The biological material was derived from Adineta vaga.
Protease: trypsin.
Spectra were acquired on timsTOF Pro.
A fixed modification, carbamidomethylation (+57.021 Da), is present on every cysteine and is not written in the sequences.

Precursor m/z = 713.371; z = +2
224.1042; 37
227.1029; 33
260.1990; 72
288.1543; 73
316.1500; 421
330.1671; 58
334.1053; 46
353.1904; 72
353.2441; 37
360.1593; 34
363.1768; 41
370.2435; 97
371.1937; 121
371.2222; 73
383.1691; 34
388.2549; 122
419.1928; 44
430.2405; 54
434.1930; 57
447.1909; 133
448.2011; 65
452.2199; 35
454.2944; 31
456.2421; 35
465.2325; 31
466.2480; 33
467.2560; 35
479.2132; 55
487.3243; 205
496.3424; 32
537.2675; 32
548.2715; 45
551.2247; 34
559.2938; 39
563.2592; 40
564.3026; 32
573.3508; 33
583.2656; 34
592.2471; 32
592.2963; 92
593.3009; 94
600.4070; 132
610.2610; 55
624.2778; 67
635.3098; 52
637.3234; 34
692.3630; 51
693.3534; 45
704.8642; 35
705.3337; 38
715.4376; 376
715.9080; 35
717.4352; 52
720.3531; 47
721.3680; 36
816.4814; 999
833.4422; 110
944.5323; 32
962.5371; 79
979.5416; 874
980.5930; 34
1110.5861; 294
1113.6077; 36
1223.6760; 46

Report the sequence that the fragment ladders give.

The precursor, m/z 713.371 with charge state 2+, has neutral mass 1424.727 Da.

Take water plus a proton (19.018) as the start and read the y series from the C-terminus:
y2 260.1990: +241.1812 = perhaps K + L/I (order unknown)
y3 388.2549: +128.0559 = Q
y4 487.3243: +99.0694 = V
y5 600.4070: +113.0827 = L/I
y6 715.4376: +115.0306 = D
y7 816.4814: +101.0438 = T
y8 979.5416: +163.0602 = Y
y9 1110.5861: +131.0445 = M
y10 1223.6760: +113.0899 = L/I
From the last y ion to the intact peptide (MH+): 202.06 = perhaps A + M, or D + S (order unknown)

b series, read from the N-terminus, starting from a proton (1.007):
b(n) 316.1500: +315.1427 = a gap (residues unknown)
b(n) 447.1909: +131.0409 = M
b(n) 610.2610: +163.0701 = Y

What the steps support is <gap 202.06>LMYTDLVQ<gap 241.1812>; they leave the rest open. L is written for L/I.

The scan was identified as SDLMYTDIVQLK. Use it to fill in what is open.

SD accounts for the 202.06 gap (calc. 202.059).
LK accounts for the 241.1812 gap (calc. 241.179).
Peptide mass: 1424.722 Da (calculated).

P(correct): 99%
Fragment ions: [(260.1990, "y2+"), (388.2549, "y3+"), (487.3243, "y4+"), (600.4070, "y5+"), (715.4376, "y6+"), (816.4814, "y7+"), (979.5416, "y8+"), (1110.5861, "y9+"), (1223.6760, "y10+"), (316.1500, "b3+"), (447.1909, "b4+"), (610.2610, "b5+"), (370.2435, "y3-H2O+"), (592.2471, "b5-H2O+"), (288.1543, "a3+"), (419.1928, "a4+"), (330.1671, "int TDI"), (360.1593, "int DLM"), (456.2421, "int DIVQ")]